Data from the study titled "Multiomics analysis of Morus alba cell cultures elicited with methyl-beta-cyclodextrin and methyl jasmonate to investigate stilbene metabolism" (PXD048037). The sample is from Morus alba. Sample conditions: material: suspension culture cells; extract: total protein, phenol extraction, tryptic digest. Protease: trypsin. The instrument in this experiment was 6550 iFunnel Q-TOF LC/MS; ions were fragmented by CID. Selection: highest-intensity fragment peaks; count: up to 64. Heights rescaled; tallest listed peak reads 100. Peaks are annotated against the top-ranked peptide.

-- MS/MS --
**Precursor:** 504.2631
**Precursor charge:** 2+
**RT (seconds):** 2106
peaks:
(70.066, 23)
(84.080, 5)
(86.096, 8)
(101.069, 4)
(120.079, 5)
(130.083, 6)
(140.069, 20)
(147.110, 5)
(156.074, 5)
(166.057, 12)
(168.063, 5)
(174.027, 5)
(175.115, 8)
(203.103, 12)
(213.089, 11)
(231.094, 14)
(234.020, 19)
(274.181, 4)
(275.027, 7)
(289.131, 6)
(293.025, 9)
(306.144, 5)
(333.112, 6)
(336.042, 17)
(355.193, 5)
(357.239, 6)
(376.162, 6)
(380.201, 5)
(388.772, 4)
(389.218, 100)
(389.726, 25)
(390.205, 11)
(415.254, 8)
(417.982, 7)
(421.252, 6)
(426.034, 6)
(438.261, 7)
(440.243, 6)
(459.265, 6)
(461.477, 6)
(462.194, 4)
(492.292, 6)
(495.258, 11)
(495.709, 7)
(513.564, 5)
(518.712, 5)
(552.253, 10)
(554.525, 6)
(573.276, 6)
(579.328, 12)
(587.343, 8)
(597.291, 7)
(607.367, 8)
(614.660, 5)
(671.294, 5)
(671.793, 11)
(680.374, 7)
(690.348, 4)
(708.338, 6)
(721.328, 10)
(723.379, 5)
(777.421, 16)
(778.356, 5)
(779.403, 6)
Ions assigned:
y7++	389.218
immonium P	70.066
y7	777.421
b2	231.094
y5	579.328
a2	203.103
precursor-H2O++	495.258
b2-H2O	213.089
y6	680.374
y4	492.292
y3	421.252
immonium F	120.079
internal SAF	306.144
Potential peptides:
1. ETPTSAFVR (confidence 98%)
Precursor mass error: +3.3 ppm; Matched intensity: 37%; Protein: DNA-damage-repair/toleration protein (L484_006170, W9QKH1); Order taken from the database: E1-T2, F7-R9